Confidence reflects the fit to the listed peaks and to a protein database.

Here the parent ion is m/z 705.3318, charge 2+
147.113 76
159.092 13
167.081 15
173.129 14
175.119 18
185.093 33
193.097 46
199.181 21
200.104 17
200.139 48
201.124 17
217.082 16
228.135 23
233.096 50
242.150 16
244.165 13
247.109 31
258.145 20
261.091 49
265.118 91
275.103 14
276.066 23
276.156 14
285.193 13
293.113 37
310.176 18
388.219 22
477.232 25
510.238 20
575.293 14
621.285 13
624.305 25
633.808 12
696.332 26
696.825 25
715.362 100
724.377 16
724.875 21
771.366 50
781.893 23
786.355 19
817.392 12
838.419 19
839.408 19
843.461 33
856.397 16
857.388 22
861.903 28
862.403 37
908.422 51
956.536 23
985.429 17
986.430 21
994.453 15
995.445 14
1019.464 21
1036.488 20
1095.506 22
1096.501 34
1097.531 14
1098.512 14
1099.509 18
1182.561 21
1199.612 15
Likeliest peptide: EMLQHFFSNEK 0.99
PTMs: none
Elemental formula: C63H92N16O19S
Monoisotopic mass: 1408.6445 Da
Backbone bonds with an ion: 8 of 10
Interpreted peaks:
147.113 76 y1
159.092 13 unknown
167.081 15 unknown
173.129 14 unknown
175.119 18 unknown
185.093 33 unknown
193.097 46 unknown
199.181 21 unknown
200.104 17 unknown
200.139 48 unknown
201.124 17 unknown
217.082 16 unknown
228.135 23 unknown
233.096 50 a2
242.150 16 unknown
244.165 13 unknown
247.109 31 unknown
258.145 20 y2-H2O
261.091 49 b2
265.118 91 unknown
275.103 14 unknown
276.066 23 unknown
276.156 14 y2
285.193 13 unknown
293.113 37 unknown
310.176 18 unknown
388.219 22 unknown
477.232 25 y4
510.238 20 y8-NH3 2+
575.293 14 y9 2+
621.285 13 b5-H2O
624.305 25 y5
633.808 12 unknown
696.332 26 precursor-H2O 2+
696.825 25 precursor-NH3 2+
715.362 100 unknown
724.377 16 unknown
724.875 21 unknown
771.366 50 y6
781.893 23 unknown
786.355 19 b6
817.392 12 unknown
838.419 19 unknown
839.408 19 unknown
843.461 33 unknown
856.397 16 unknown
857.388 22 unknown
861.903 28 unknown
862.403 37 unknown
908.422 51 y7
956.536 23 unknown
985.429 17 unknown
986.430 21 unknown
994.453 15 unknown
995.445 14 unknown
1019.464 21 y8-NH3
1036.488 20 y8
1095.506 22 unknown
1096.501 34 unknown
1097.531 14 unknown
1098.512 14 unknown
1099.509 18 unknown
1182.561 21 unknown
1199.612 15 unknown

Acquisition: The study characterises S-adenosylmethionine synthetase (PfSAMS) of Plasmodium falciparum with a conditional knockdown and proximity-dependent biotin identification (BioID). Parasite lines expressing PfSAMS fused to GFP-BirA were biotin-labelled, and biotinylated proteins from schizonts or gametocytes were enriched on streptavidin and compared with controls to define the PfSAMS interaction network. Sample details: organism: Plasmodium falciparum; strain: NF54; extract: streptavidin pull-down of biotinylated proteins; method: nanoLC-MS/MS Orbitrap Exploris 480 DDA positive mode. The proteins had been digested by trypsin. The data were collected using HCD fragmentation.